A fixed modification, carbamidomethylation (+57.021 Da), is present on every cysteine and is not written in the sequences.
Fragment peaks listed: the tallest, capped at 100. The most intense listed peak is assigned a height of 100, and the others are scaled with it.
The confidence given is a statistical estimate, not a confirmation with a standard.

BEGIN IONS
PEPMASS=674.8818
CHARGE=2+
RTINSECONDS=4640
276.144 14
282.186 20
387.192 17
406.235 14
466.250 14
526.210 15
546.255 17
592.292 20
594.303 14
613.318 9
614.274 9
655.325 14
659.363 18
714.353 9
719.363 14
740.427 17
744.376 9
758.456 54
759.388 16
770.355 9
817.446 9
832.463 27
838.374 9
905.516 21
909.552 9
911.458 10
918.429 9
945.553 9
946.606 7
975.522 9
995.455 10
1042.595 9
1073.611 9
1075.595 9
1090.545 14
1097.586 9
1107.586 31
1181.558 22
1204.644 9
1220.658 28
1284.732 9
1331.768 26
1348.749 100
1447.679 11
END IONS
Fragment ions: 1348.75 -> prec+ | 758.46 -> y6+ | 1107.59 -> y9+ | 1220.66 -> y10+ | 832.46 -> b7+ | 905.52 -> y7+ | 387.19 -> y3-NH3+ | 740.43 -> y6-H2O+ | 719.36 -> b6+ | 1090.55 -> y9-NH3+ | 945.55 -> b8+ | 1073.61 -> b9+
Best match: KLSDFQLIQEK (firm)
Chemical formula: C61H101N15O19
Monoisotopic mass: 1347.7398 Da
Error: +6.8 ppm
Bond coverage: 8 of 10
Protein's organism: Xenopus laevis
Neutral mass: 1347.749 Da
Residues the ladder does not order: S3-D4, E10-K11

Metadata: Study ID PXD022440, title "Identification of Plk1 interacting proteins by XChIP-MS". The biological source of the sample is Xenopus laevis. Conditions of this sample: material: chromatin immunoprecipitate from sperm nuclei replicated in egg extract; extract: formaldehyde cross-linked chromatin immunoprecipitation, in-gel tryptic digest. Digested with trypsin. Mass spectrometer: TripleTOF 4600.